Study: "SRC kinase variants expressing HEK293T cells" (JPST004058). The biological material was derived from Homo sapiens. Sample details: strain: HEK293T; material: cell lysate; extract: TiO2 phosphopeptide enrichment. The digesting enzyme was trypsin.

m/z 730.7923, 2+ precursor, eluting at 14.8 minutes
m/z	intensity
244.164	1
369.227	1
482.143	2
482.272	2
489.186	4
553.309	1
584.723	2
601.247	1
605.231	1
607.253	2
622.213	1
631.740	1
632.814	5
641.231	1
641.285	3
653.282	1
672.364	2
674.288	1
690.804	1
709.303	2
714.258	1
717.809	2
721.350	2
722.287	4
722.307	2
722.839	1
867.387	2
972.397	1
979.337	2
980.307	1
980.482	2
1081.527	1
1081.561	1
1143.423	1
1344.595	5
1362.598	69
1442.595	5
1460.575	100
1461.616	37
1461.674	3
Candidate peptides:
1. RLPDAHS[Phospho]DY[Phospho]AR - 0.90
PTMs: phosphorylation on S7 and phosphorylation on Y9 | Elemental formula: C55H87N19O24P2 | Calculated mass: 1459.5647 Da | Precursor error: +3.7 ppm | Backbone bonds with an ion: 3 of 10 | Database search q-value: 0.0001 | Organism: Homo sapiens | Observed mass: 1459.570 Da | Residues the ladder does not order: R1-D4, H6-D8, Y9-R11
Peak identities: 1460.575 p, 722.287 p-NH3++, 489.186 y3, 482.272 b4, 672.364 b6-H2O, 972.397 b8, 553.309 b5